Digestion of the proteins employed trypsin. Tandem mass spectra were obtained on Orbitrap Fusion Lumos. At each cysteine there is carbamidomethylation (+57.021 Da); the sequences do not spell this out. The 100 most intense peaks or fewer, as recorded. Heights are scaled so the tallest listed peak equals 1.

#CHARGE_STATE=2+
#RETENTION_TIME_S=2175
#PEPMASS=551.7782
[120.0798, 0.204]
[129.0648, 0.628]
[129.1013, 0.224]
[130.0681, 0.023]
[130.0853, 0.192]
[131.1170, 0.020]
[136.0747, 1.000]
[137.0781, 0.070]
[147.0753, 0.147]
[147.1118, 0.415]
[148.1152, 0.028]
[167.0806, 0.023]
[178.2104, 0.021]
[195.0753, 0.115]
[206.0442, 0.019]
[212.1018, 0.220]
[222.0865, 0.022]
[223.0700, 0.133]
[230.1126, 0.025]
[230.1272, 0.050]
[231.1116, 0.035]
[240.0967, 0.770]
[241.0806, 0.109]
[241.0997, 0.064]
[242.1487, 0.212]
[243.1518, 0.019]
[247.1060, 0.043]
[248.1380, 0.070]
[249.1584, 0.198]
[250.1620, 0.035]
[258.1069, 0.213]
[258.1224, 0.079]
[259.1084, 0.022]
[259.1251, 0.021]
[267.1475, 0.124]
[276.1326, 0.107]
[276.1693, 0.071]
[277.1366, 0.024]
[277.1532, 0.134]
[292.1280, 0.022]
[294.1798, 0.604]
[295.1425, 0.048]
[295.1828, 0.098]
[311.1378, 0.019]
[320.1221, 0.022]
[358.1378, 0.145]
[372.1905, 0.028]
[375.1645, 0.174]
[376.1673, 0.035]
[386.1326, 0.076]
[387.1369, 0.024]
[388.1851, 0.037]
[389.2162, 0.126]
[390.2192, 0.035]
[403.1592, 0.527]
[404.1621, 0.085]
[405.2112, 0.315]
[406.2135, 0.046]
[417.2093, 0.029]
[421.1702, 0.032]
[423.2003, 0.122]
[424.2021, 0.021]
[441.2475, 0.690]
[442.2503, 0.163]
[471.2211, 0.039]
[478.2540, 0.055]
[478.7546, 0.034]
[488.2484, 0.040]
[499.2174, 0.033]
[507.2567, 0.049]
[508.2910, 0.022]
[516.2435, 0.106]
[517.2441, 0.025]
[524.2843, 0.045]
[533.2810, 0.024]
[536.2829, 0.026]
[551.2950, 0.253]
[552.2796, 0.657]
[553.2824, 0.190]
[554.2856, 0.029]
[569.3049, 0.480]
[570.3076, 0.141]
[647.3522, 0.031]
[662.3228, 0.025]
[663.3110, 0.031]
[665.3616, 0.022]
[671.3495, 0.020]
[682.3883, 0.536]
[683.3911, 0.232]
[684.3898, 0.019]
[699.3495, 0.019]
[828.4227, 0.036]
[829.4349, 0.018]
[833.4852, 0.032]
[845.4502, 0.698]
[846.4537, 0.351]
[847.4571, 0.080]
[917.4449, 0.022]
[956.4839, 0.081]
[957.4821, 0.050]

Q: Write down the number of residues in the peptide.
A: Number of residues: 8.

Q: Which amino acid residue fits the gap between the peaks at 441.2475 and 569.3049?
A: Peak-to-peak difference 128.0574; matches glutamine (Q), residue mass 128.0586.

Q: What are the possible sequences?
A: EQYLQFFK
Conf.: confident
Could also be: none close

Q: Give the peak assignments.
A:
  136.0747 imm Y
  240.0967 b2-H2O
  845.4502 y6
  441.2475 y3
  552.2796 internal YLQF
  294.1798 y2
  682.3883 y5
  403.1592 b3-H2O
  569.3049 y4
  147.1118 y1
  846.4537 y6 13C
  405.2112 internal QYL
  551.2950 y4-H2O
  683.3911 y5 13C
  129.1013 y1-H2O
  258.1069 b2
  242.1487 internal LQ
  120.0798 imm F
  130.0853 y1-NH3
  553.2824 internal YLQF 13C
  442.2503 y3 13C
  570.3076 y4 13C
  277.1532 y2-NH3
  389.2162 internal LQF
  267.1475 internal FF-CO
  423.2003 internal QFF
  241.0806 b2-NH3
  276.1326 internal QF
  516.2435 b4-H2O
  295.1828 y2 13C
  404.1621 b3-H2O 13C
  956.4839 y7-NH3
  847.4571 y6 13C2
  276.1693 y2-H2O
  137.0781 imm Y 13C
  248.1380 internal QF-CO
  241.0997 b2-H2O 13C
  957.4821 y7-NH3 13C
  295.1425 internal FF
  406.2135 internal QYL 13C
  828.4227 y6-NH3
  390.2192 internal LQF 13C
  421.1702 b3
  554.2856 internal YLQF 13C2
  148.1152 y1 13C
  536.2829 internal LQFF
  230.1126 a2
  517.2441 b4-H2O 13C
  277.1366 internal QF 13C
  259.1084 b2 13C
  292.1280 internal QY
  665.3616 y5-NH3
  424.2021 internal QFF 13C
  243.1518 internal LQ 13C
  684.3898 y5 13C2

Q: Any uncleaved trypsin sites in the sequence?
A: The peptide contains none.

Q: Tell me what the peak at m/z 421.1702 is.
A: Peak m/z 421.1702 -> b3: the first 3 residues (EQY), charge 1+.

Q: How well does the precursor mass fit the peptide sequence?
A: m/z (calc) = 551.7820; error = -6.9 ppm.

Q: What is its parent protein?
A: Protein nucleotidyltransferase YdiU (ydiU, A5FG48), residues 237 to 244.